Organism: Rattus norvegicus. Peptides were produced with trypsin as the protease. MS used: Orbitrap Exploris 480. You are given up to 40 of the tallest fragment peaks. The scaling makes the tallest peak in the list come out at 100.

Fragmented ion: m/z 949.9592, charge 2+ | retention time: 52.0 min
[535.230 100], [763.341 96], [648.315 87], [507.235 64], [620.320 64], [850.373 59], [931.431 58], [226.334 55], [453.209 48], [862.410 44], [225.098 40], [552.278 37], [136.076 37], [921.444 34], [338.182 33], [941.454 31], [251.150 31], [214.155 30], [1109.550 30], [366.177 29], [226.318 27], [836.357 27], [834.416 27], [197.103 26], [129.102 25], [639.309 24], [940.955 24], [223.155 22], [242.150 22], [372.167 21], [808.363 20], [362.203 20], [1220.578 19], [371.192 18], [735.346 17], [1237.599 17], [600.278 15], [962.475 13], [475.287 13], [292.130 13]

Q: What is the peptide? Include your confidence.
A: QLEYQQFEDDKLSQK [0.99]

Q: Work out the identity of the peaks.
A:
  136.076 imm Y
  941.454 precursor-NH3++
  214.155 a(2)
  1109.550 y(9)
  129.102 y(1)-H2O
  940.955 precursor-H2O++
  242.150 b(2)
  362.203 y(3)
  1220.578 y(10)-NH3
  371.192 b(3)
  1237.599 y(10)
  962.475 y(8)
  475.287 y(4)

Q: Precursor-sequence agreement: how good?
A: Taking 949.9602 as the calculated m/z, the error equals -1.0 ppm.